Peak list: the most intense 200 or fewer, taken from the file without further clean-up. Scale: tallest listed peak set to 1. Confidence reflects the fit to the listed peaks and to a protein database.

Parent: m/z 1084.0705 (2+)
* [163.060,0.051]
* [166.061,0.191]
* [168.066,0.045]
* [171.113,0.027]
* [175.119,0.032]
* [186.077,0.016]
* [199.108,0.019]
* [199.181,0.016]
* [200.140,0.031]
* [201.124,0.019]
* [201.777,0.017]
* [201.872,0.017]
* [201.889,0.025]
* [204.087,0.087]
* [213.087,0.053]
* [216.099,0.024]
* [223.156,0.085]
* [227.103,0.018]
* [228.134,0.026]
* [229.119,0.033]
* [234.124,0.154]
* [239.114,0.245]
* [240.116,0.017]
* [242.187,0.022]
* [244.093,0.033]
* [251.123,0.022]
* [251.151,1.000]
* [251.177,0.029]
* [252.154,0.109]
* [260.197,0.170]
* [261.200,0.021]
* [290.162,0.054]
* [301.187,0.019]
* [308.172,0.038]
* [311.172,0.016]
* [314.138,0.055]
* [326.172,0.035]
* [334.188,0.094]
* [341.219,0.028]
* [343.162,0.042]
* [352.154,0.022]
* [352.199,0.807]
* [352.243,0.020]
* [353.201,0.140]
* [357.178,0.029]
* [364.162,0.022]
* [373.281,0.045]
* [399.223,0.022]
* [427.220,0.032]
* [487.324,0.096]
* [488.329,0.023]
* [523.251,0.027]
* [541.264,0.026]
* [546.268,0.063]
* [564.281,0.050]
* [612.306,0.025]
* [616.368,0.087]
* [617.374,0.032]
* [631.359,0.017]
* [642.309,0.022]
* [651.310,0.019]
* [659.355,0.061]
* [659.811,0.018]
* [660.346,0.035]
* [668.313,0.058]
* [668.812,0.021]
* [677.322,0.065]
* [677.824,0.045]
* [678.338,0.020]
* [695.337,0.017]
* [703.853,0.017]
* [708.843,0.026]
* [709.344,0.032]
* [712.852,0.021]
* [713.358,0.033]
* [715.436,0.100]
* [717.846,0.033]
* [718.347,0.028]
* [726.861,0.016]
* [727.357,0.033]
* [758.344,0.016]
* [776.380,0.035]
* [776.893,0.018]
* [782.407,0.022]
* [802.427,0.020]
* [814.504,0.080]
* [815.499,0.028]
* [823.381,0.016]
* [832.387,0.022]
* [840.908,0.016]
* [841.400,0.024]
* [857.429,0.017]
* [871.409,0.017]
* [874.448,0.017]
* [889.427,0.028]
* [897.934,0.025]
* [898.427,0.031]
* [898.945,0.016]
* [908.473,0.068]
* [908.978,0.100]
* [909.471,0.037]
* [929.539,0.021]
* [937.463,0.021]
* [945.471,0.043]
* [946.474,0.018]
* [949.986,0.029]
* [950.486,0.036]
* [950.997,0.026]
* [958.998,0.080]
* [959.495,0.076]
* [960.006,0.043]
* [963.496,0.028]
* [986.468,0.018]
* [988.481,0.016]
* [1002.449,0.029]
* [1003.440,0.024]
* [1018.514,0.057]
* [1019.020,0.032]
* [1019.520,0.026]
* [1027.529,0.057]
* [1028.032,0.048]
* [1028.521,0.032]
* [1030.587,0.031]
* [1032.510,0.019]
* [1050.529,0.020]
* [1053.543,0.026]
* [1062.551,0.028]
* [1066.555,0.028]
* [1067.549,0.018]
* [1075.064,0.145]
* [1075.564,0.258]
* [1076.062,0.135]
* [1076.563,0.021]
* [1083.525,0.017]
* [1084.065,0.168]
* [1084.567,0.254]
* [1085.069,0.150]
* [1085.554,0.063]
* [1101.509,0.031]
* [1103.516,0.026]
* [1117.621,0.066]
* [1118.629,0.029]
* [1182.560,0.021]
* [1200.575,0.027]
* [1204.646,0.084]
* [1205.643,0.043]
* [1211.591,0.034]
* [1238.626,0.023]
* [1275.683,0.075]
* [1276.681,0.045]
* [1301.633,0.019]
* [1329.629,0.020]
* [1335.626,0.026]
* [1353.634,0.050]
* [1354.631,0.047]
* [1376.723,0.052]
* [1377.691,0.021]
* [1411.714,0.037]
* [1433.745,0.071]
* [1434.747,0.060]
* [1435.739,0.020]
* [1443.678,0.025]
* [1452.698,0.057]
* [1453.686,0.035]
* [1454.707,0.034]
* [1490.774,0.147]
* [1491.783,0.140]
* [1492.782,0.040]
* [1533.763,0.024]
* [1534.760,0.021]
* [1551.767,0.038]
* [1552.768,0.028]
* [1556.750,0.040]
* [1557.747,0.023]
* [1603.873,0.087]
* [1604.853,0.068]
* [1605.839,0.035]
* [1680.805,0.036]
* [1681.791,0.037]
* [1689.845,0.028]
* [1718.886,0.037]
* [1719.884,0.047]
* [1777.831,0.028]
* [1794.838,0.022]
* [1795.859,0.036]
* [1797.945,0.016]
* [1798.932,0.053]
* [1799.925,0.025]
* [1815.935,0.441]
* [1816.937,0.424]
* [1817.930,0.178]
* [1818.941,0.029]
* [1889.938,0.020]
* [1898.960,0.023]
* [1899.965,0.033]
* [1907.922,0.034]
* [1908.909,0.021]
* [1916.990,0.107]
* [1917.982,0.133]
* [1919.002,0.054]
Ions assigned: 260.197 is y(2) | 373.281 is y(3) | 487.324 is y(4) | 616.368 is y(5) | 715.436 is y(6) | 814.504 is y(7) | 929.539 is y(8) | 1030.587 is y(9) | 1117.621 is y(10) | 1204.646 is y(11) | 1275.683 is y(12) | 1376.723 is y(13) | 1433.745 is y(14) | 1490.774 is y(15) | 1603.873 is y(16) | 802.427 is y(16)(2+) | 1718.886 is y(17) | 1815.935 is y(18) | 908.473 is y(18)(2+) | 1916.990 is y(19) | 958.998 is y(19)(2+) | 1027.529 is y(20)(2+) | 251.151 is b(2) | 352.199 is b(3) | 564.281 is b(5) | 963.496 is b(10) | 1050.529 is b(11) | 1353.634 is b(14) | 677.322 is b(14)(2+) | 1452.698 is b(15) | 726.861 is b(15)(2+) | 1551.767 is b(16) | 776.380 is b(16)(2+) | 1680.805 is b(17) | 840.908 is b(17)(2+) | 1794.838 is b(18) | 897.934 is b(18)(2+) | 1907.922 is b(19) | 242.187 is y(2)-18 | 1797.945 is y(18)-18 | 1898.960 is y(19)-18 | 1899.965 is y(19)-17 | 949.986 is y(19)-18(2+) | 1018.514 is y(20)-18(2+) | 334.188 is b(3)-18 | 546.268 is b(5)-18 | 659.355 is b(6)-18 | 874.448 is b(9)-18 | 945.471 is b(10)-18 | 1032.510 is b(11)-18 | 1335.626 is b(14)-18 | 668.313 is b(14)-18(2+) | 717.846 is b(15)-18(2+) | 1533.763 is b(16)-18 | 1777.831 is b(18)-17 | 889.427 is b(18)-17(2+) | 1889.938 is b(19)-18 | 223.156 is a(2) | 1075.064 is p-18(2+) | 1075.564 is p-17(2+) | 1084.065 is p(2+) | 171.113 is internal-LG | 199.108 is internal-TP | 200.140 is internal-NI-28 | 201.124 is internal-DL-28 | 213.087 is internal-PD | 216.099 is internal-GGT | 228.134 is internal-NI | 229.119 is internal-DL | 239.114 is internal-HT | 244.093 is internal-EN | 314.138 is internal-TPD | 326.172 is internal-PDL | 341.219 is internal-NIL | 343.162 is internal-VEN | 357.178 is internal-ENI | 427.220 is internal-TPDL | 541.264 is internal-PDLGGT | 240.116 is internal-HT 13C | 252.154 is b(2) 13C | 261.200 is y(2) 13C | 353.201 is b(3) 13C | 488.329 is y(4) 13C | 617.374 is y(5) 13C | 668.812 is b(14)-18(2+) 13C | 677.824 is b(14)(2+) 13C | 718.347 is b(15)-18(2+) 13C | 908.978 is y(18)(2+) 13C | 946.474 is b(10)-18 13C | 950.486 is y(19)-18(2+) 13C | 959.495 is y(19)(2+) 13C | 1019.020 is y(20)-18(2+) 13C | 1019.520 is y(20)-18(2+) 13C2 | 1028.032 is y(20)(2+) 13C | 1076.062 is p-17(2+) 13C | 1076.563 is p-17(2+) 13C2 | 1084.567 is p(2+) 13C | 1085.069 is p(2+) 13C2 | 1118.629 is y(10) 13C | 1205.643 is y(11) 13C | 1276.681 is y(12) 13C | 1354.631 is b(14) 13C | 1434.747 is y(14) 13C | 1435.739 is y(14) 13C2 | 1491.783 is y(15) 13C | 1492.782 is y(15) 13C2 | 1534.760 is b(16)-18 13C | 1552.768 is b(16) 13C | 1719.884 is y(17) 13C | 1816.937 is y(18) 13C | 1817.930 is y(18) 13C2 | 1818.941 is y(18) 13C3 | 1917.982 is y(19) 13C
Putative IDs: {"IHTPDLGGTASSTDVVENILK": "99%"}
Mods: none
Chemical formula: C93H155N25O34
Precursor mass error: +4.4 ppm
Backbone bonds with an ion: 19 of 20
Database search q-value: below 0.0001
Residues the ladder does not order: L20-K21

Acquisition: Digestion protease: trypsin. Spectrometer: Q Exactive HF.